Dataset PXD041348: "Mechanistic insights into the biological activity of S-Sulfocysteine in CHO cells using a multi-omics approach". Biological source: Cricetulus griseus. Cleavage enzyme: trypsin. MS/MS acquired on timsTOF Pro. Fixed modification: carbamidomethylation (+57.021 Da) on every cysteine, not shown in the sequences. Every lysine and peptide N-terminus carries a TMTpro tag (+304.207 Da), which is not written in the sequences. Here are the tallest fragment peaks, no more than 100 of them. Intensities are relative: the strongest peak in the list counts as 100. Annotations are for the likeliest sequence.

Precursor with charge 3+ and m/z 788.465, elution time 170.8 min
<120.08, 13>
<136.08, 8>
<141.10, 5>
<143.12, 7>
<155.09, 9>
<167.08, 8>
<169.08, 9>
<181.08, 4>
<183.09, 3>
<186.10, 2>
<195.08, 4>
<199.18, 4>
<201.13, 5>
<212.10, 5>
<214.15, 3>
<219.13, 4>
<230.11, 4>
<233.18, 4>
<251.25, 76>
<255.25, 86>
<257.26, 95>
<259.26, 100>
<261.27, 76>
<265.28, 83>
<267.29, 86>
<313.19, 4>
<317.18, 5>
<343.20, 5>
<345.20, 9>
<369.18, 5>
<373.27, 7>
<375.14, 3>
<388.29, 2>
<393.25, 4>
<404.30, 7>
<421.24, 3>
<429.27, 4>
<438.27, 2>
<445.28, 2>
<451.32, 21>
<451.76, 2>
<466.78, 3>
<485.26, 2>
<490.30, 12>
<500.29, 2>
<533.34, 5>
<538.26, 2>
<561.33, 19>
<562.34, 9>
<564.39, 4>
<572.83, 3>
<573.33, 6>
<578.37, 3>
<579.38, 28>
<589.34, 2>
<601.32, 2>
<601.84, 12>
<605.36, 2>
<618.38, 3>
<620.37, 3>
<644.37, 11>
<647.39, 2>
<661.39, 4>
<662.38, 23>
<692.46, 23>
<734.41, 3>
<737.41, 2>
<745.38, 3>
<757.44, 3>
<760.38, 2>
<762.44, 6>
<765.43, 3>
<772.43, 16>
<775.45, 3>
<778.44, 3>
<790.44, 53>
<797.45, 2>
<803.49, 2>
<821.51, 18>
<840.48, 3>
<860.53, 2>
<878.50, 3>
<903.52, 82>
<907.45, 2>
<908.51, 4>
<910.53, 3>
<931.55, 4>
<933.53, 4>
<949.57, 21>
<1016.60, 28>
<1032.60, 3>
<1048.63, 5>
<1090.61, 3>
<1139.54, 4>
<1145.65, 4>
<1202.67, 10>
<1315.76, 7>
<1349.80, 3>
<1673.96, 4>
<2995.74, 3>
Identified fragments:
451.32: y1
579.38: y2
692.46: y3
821.51: y4
949.57: y5
1048.63: y6
490.30: b2
561.33: b3
662.38: b4
790.44: b5
903.52: b6
1016.60: b7
1145.65: b8
1202.67: b9
1315.76: b10
803.49: y4-H2O
931.55: y5-H2O
466.78: y5-NH3^2
644.37: b4-H2O
772.43: b5-H2O
533.34: a3
762.44: a5
ID: GQATQLLEGLVQELQK (prob. 99%)
Mods: only the fixed ones
Chemical formula: C92[13C]14H181N23[15N]4O32
Backbone bonds with an ion: 14 of 15
Protein match: Signal transducer and activator of transcription (LOC100755571, G3HLW8)
Position in protein: 55-70
Species: Cricetulus griseus
Observed mass: 2362.373 Da
Order not shown by the fragments: G1-Q2